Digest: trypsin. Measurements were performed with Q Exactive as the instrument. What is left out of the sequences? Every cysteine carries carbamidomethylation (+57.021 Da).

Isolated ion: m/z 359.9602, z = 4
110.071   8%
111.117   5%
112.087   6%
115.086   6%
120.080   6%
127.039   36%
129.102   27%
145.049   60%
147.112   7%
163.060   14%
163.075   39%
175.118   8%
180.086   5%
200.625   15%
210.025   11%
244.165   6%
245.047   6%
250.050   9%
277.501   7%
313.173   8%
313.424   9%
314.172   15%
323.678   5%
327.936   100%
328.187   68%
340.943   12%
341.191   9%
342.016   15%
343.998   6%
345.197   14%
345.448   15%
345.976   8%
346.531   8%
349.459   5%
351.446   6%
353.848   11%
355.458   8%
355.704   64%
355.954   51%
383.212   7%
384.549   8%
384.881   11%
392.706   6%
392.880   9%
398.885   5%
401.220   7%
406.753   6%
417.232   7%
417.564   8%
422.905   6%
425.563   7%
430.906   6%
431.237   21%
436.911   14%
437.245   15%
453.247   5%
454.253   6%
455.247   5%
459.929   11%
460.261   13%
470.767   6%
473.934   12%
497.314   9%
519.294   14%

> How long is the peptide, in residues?
The peptide is 12 residues long.

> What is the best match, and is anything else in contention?
RSRPETGRPRPK
Certainty: very high

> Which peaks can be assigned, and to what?
147.11  y1+
244.17  y2+
497.31  y4+
470.77  y8++
200.63  b3++
392.71  b7++
314.17  b8+++
430.91  b11+++
129.10  y1-H2O+
383.21  b3-NH3+
355.46  p-H2O++++
355.70  p-NH3++++
112.09  R-NH3 immonium
355.95  p-NH3++++ isotope

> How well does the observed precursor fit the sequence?
m/z calculated: 359.9603. Resulting error: -0.2 ppm.

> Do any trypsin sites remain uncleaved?
After R1; 1 in total.

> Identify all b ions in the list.
b3, b7, b8 and b11.

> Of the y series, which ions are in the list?
y1, y2, y4 and y8.